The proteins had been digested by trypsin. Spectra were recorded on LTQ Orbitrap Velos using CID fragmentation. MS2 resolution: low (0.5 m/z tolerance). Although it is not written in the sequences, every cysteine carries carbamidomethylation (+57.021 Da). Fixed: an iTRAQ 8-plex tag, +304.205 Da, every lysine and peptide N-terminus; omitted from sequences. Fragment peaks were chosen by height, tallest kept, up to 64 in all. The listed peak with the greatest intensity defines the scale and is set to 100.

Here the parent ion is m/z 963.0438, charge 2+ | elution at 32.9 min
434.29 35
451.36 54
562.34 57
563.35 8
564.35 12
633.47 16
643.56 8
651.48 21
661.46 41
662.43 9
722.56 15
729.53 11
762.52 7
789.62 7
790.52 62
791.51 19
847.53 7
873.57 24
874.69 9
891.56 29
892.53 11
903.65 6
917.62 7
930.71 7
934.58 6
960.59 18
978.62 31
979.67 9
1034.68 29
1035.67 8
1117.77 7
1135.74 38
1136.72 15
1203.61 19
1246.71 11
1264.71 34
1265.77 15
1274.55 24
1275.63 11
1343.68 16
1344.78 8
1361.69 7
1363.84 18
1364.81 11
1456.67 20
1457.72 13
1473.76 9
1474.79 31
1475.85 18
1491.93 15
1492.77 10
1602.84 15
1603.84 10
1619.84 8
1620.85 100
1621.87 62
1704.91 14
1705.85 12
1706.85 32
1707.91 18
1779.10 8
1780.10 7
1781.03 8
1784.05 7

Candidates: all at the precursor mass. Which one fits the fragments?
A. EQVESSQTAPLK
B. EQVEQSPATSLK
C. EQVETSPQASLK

Best fit: C

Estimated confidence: 99%
Peak identities: 451.36 y(1) +K | 564.35 y(2) +L | 651.48 y(3) +S | 722.56 y(4) +A | 1034.68 y(7) +SPQ | 1135.74 y(8) +T | 1264.71 y(9) +E | 1363.84 y(10) +V | 1491.93 y(11) +Q | 434.29 b(1) +E | 562.34 b(2) +Q | 661.46 b(3) +V | 790.52 b(4) +E | 891.56 b(5) +T | 978.62 b(6) +S | 1203.61 b(8) +PQ | 1274.55 b(9) +A | 1361.69 b(10) +S | 1474.79 b(11) +L | 930.71 y(6)-NH3 | 1117.77 y(8)-H2O | 643.56 b(3)-H2O | 873.57 b(5)-H2O | 960.59 b(6)-H2O | 1343.68 b(10)-H2O | 762.52 a(4) | 633.47 a(3) or y(3)-H2O | 1246.71 y(9)-H2O or a(9) | 563.35 b(2) isotope | 662.43 b(3) isotope | 791.51 b(4) isotope | 874.69 b(5)-H2O isotope | 892.53 b(5) isotope | 979.67 b(6) isotope | 1035.67 y(7) isotope | 1136.72 y(8) isotope | 1265.77 y(9) isotope | 1275.63 b(9) isotope | 1364.81 y(10) isotope | 1475.85 b(11) isotope | 1492.77 y(11) isotope